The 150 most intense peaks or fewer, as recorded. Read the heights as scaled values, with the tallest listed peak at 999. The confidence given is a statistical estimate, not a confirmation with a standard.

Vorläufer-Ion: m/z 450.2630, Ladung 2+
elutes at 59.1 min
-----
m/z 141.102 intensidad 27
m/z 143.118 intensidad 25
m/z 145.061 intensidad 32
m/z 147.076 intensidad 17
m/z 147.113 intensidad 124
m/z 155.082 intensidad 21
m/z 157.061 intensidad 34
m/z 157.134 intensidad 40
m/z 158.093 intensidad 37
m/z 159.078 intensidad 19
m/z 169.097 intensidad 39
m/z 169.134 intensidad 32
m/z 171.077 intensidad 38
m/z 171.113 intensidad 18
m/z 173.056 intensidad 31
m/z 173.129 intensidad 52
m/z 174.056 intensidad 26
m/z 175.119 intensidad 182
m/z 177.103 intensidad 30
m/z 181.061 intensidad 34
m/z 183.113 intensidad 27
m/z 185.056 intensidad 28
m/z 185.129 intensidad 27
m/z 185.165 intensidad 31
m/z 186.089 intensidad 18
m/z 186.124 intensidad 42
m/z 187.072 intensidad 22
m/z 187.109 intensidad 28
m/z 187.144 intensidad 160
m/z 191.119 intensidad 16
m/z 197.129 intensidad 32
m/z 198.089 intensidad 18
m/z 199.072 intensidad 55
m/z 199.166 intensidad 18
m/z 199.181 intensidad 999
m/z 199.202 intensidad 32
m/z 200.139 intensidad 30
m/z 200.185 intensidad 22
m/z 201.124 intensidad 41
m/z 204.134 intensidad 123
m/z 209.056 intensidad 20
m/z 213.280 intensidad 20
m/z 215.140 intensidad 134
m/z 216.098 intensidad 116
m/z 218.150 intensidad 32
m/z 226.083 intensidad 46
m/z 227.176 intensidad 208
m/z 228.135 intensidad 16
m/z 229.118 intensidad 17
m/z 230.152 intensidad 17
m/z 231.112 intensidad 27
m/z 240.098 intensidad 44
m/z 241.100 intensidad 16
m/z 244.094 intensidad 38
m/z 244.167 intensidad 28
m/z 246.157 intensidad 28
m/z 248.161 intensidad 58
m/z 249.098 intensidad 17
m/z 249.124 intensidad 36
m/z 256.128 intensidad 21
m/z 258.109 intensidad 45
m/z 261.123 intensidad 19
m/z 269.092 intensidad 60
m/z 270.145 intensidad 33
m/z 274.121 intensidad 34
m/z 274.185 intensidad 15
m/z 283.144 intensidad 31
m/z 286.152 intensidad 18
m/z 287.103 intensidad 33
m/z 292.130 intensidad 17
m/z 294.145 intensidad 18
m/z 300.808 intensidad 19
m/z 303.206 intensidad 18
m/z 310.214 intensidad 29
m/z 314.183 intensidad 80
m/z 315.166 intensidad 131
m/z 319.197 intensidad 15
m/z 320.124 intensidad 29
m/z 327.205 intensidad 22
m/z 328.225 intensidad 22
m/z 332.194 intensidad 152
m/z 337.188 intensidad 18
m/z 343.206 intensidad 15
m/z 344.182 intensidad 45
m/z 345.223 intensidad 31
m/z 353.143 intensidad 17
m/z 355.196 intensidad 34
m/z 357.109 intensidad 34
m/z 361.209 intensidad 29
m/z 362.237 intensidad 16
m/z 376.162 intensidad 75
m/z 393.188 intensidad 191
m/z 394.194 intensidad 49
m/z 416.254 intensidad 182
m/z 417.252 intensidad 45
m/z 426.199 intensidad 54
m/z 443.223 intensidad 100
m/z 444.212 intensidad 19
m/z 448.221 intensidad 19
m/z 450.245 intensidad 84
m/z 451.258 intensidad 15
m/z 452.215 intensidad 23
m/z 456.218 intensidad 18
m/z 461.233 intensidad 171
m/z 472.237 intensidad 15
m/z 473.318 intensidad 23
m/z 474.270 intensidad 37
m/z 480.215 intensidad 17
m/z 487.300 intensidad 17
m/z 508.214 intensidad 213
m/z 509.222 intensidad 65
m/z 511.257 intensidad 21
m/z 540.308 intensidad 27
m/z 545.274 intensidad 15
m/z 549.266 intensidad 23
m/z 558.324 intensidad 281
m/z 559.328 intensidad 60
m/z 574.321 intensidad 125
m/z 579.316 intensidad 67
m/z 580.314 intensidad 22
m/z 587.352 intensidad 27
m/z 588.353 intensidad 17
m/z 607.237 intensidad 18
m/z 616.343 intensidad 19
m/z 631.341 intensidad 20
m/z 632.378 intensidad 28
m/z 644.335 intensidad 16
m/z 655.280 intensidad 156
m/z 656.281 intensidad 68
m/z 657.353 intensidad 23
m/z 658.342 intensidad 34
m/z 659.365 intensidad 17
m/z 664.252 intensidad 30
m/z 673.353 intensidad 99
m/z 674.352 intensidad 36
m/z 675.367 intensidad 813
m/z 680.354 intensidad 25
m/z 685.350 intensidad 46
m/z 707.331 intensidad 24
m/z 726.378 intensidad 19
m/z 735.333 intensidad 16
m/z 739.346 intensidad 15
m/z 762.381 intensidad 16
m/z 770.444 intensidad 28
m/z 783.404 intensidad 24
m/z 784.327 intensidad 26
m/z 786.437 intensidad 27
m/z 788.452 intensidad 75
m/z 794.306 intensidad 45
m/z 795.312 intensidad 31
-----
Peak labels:
| m/z | ion |
|---|---|
| 147.113 | y1 +K |
| 204.134 | y2 +G |
| 303.206 | y3 +V |
| 558.324 | y6 +PGT |
| 673.353 | y7 +D |
| 786.437 | y8 +L |
| 227.176 | b2 +LL |
| 186.124 | y2-H2O |
| 187.109 | y2-NH3 |
| 579.316 | b6-H2O |
| 199.181 | a2 |
| 256.128 | int. PGT |
| 315.166 | int. GTVG |
| 355.196 | int. PGTV |
| 200.185 | a2 13C |
| 559.328 | y6 13C |
| 580.314 | b6-H2O 13C |
| 674.352 | y7 13C |
Candidate sequences: {"LLDPGTVGK": "99%"}
PTMs: none; Explained intensity: 27%; Bonds covered: 6 of 8

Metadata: The sample derives from Rattus norvegicus. Recorded for this sample: strain: Sprague-Dawley; material: liver; treatment: disulfiram; dose: 100 mg/kg body weight; medium: standard diet; time: 12 weeks. enzyme=trypsin. The peptide ions were fragmented by HCD; the mass spectrometer was Q Exactive.